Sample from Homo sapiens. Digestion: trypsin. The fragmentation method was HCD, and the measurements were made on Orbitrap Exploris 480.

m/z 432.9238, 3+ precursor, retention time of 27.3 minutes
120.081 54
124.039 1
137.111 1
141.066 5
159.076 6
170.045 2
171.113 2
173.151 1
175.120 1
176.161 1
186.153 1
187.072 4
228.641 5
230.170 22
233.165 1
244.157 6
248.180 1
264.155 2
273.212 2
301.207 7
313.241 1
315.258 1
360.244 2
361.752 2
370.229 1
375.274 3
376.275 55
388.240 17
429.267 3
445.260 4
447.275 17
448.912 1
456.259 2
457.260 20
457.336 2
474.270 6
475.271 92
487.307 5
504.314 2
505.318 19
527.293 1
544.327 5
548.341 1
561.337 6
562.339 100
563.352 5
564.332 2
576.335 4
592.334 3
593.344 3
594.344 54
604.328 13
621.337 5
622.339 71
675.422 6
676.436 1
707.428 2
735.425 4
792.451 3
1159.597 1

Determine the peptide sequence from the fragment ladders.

For precursor m/z 432.9238 and charge 3+: neutral mass 1295.750 Da.

y-ion series, C-terminus onward, starting at 19.018 (water plus a proton):
y1 376.275: +357.257 = K(+229.16)
y2 505.318: +129.043 = E
y3 562.339: +57.021 = G
y4 675.422: +113.083 = L/I
MH+ exceeds the last y ion by 621.33, corresponding to an unassigned stretch

Here is the b series, read from the N-terminus and starting from a proton (1.007):
b1 301.207: +300.200 = A with the terminal +229.16
b2 388.240: +87.033 = S
b3 475.271: +87.031 = S
b4 622.339: +147.068 = F
b5 735.425: +113.086 = L/I
b6 792.451: +57.026 = G
From the final b ion to the whole peptide (MH+ minus water): 486.30 = a gap, perhaps E + K(+229.16)

Assigned peptide (tmt)-ASSFLGEK(tmt), theoretical mass 1295.749 Da. The ladders do not distinguish L from I.

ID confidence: 99%
Peak annotations: {"562.339": "y3", "475.271": "b3", "622.339": "b4", "376.275": "y1", "594.344": "a4", "120.081": "immonium F", "230.170": "intact tag", "457.260": "b3-H2O", "505.318": "y2", "447.275": "a3", "388.240": "b2", "604.328": "b4-H2O", "301.207": "b1", "159.076": "int GE-CO", "675.422": "y4", "244.157": "y2-H2O^2", "487.307": "y2-H2O", "544.327": "y3-H2O", "187.072": "int GE", "735.425": "b5", "792.451": "b6", "707.428": "a5", "273.212": "a1", "171.113": "int LG", "360.244": "a2", "370.229": "b2-H2O"}